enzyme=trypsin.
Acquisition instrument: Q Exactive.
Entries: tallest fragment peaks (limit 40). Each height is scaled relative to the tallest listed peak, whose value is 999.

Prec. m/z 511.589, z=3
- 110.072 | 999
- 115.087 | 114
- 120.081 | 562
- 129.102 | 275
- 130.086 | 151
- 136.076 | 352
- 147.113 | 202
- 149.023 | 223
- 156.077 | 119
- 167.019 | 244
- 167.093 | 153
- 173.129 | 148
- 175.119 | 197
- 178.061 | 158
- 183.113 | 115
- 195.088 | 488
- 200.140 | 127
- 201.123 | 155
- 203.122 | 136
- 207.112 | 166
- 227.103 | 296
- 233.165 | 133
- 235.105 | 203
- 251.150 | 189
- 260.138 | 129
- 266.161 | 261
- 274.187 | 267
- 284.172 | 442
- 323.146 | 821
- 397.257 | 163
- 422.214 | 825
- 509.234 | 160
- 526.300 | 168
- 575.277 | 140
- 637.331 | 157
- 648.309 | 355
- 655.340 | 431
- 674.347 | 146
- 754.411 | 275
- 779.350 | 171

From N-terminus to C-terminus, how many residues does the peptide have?
Number of residues: 13.

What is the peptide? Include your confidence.
GHQVPEMVEELHK
Assignment confidence: almost certain

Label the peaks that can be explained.
147.113,y1
284.172,y2
397.257,y3
526.300,y4
655.340,y5
754.411,y6
195.088,b2
323.146,b3
422.214,b4
260.138,b5²⁺
648.309,b6
779.350,b7
129.102,y1-H2O
130.086,y1-NH3
266.161,y2-H2O
637.331,y5-H2O
167.093,a2
227.103,internal PE
251.150,internal LH
509.234,internal EELH
110.072,imm H

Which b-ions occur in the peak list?
b2, b3, b4, b5, b6 and b7.

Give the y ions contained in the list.
y1, y2, y3, y4, y5 and y6.